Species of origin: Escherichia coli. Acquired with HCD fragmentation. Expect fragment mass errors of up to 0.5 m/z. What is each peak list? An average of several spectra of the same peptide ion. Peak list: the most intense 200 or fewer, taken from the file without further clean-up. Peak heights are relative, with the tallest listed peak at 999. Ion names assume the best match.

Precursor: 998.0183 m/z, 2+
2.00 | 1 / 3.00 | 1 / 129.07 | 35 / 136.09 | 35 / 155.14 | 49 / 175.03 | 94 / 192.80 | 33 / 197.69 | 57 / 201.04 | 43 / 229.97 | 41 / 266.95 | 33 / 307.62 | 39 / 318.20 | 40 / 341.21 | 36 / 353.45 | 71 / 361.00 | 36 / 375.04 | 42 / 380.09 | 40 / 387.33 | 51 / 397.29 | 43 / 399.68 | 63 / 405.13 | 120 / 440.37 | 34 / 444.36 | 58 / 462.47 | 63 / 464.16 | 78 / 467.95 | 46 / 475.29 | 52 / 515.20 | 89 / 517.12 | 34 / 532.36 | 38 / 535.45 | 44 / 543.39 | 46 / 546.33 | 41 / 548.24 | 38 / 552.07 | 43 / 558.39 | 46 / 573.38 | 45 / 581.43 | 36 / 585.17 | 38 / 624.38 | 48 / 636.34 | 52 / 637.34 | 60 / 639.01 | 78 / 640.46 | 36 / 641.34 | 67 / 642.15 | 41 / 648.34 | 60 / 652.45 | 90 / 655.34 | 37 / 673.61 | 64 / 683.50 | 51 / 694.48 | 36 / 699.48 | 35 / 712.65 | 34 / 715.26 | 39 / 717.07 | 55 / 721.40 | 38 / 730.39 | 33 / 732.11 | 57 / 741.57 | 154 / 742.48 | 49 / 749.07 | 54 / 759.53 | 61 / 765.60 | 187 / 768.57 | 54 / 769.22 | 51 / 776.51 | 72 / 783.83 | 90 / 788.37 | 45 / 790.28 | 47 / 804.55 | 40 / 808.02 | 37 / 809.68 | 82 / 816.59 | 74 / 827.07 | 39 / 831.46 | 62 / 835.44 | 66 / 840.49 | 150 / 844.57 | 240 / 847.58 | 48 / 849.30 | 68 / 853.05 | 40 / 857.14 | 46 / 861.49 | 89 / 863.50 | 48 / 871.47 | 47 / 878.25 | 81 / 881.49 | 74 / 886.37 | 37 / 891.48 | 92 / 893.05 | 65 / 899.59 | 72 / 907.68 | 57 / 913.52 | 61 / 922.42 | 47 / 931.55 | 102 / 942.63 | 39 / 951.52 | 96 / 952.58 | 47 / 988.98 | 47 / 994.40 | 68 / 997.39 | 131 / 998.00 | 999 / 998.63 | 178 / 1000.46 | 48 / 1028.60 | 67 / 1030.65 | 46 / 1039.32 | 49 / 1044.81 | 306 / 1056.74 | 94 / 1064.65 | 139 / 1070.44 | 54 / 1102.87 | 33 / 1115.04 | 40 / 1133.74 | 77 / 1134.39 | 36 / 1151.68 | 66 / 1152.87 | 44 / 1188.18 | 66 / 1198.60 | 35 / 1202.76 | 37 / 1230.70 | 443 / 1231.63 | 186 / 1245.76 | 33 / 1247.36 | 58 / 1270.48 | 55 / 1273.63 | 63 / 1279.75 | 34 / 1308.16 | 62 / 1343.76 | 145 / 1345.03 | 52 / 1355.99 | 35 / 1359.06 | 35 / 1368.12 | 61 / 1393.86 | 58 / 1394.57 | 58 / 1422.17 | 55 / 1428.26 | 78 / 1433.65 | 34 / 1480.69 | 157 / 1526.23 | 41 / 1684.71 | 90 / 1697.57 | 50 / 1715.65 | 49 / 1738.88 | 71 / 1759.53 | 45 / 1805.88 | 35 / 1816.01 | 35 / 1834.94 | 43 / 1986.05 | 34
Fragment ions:
y1 175.03
y3-H2O 387.33
y3 405.13
b4 444.36
b5 515.20
a6 624.38
b6 652.45
y6-NH3 730.39
b7 765.60
y13++ 776.51
y14++ 840.49
y7 844.57
y8-H2O 913.52
y8 931.55
b8 951.52
b8 13C 952.58
precursor-H2O++ 988.98
y9 1044.81
b9 1064.65
b10-H2O 1133.74
b10 1151.68
b10 13C 1152.87
y10 1230.70
y10 13C 1231.63
y11 1343.76
y12 1480.69
Top candidate: TLTQAHLWLSPLNDETR
Posterior probability: 99%
Mods: none | Calculated mass: 1994.0221 Da | Order not shown by the fragments: T1-T3, P11-D14, E15-T16